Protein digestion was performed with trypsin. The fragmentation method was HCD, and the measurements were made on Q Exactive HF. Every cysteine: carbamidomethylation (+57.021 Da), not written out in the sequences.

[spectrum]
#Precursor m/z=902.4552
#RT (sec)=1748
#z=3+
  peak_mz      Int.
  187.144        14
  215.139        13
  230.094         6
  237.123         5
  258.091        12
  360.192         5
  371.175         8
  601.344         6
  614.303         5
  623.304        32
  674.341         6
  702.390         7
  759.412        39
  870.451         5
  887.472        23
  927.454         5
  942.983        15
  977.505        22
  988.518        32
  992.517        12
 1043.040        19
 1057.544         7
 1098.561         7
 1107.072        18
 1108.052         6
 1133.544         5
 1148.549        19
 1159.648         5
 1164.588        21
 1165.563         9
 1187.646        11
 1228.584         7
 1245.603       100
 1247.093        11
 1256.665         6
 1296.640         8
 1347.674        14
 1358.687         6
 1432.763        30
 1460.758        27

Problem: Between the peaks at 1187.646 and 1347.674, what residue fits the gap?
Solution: A gap of 160.028 fits cysteine (C) with carbamidomethylation, residue mass 160.031.

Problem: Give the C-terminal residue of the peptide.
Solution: R (arginine).

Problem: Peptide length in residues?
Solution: Residues: 23.

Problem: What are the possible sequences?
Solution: LTYDQTVRPICLPCTQGTNQALR 99%

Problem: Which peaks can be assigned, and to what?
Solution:
ion	m/z
y11	1245.603
y7	759.412
y9	988.518
y11^2+	623.304
a12	1432.763
b12	1460.758
y8	887.472
b8	977.505
y20^2+	1164.588
y10	1148.549
y18^2+	1043.040
y19^2+	1107.072
y16^2+	942.983
b11	1347.674
a2	187.144
b2	215.139
y17^2+	992.517
int PC	258.091
b10	1187.646
int PIC	371.175
y22^2+	1296.640
y11-NH3	1228.584
y6	702.390
y19-NH3^2+	1098.561
y12	1358.687
b11^2+	674.341
y5	601.344
b3-H2O	360.192
a10	1159.648
y11-H2O^2+	614.303
y8-NH3	870.451

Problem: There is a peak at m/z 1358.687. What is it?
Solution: The peak at m/z 1358.687 is the ion y12, which here means the last 12 residues (LPCTQGTNQALR), charge 1+.

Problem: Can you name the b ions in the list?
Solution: b2, b8, b10, b11 and b12.